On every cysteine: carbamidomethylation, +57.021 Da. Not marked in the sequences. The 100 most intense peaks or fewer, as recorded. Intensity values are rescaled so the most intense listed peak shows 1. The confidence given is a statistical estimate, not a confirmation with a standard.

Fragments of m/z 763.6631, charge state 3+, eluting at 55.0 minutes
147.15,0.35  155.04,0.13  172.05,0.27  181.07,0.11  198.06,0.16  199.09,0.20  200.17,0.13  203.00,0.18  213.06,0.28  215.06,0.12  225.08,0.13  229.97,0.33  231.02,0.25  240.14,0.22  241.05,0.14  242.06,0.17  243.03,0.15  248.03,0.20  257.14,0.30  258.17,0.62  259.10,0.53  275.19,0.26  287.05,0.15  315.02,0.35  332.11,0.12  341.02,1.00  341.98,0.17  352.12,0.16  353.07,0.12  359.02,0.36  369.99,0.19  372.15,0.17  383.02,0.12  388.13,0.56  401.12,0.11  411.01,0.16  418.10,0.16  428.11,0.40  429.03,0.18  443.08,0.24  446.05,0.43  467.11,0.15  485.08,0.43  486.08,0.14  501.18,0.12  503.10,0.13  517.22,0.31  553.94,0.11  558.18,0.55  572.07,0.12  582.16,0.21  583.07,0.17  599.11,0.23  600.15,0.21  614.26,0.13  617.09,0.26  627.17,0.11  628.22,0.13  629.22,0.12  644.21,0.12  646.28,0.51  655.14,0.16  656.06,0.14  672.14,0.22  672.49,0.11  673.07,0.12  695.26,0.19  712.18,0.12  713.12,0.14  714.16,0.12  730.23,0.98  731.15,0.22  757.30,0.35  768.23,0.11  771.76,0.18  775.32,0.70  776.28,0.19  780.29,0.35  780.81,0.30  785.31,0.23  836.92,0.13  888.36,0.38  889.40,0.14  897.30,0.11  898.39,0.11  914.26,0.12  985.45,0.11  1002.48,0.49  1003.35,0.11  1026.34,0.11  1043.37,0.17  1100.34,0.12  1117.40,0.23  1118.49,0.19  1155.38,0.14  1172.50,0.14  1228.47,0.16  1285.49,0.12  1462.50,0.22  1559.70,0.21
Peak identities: y1 = 147.15; b2-H2O = 229.97; b2 = 248.03; y2 = 275.19; b3-H2O = 341.02; b3 = 359.02; y3 = 388.13; a4 = 418.10; b4-H2O = 428.11; b4 = 446.05; b5-H2O = 485.08; b5 = 503.10; y4 = 517.22; b6-H2O = 599.11; b6 = 617.09; y5-H2O = 628.22; b12++ = 644.21; y5 = 646.28; b7-H2O = 712.18; b7 = 730.23; b7 M+1 = 731.15; y6 = 775.32; y6 M+1 = 776.28; y13++ = 780.29; y14++ = 836.92; y7 = 888.36; y7 M+1 = 889.40; y8-NH3 = 985.45; y8 = 1002.48; y8 M+1 = 1003.35; b10-H2O = 1026.34; y9 = 1117.40; y9 M+1 = 1118.49; b11 = 1172.50; y10-NH3 = 1228.47; y12 = 1462.50; y13 = 1559.70
Putative peptide: CSQ(-nh3)SGNLPGCQDNLEEELQK 75% / anything else 25%
Precursor neutral mass: 2287.967 Da

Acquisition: The enzyme used for digestion was trypsin. Fragmentation method: HCD. Fragment masses are of low resolution, good to about 0.5 m/z.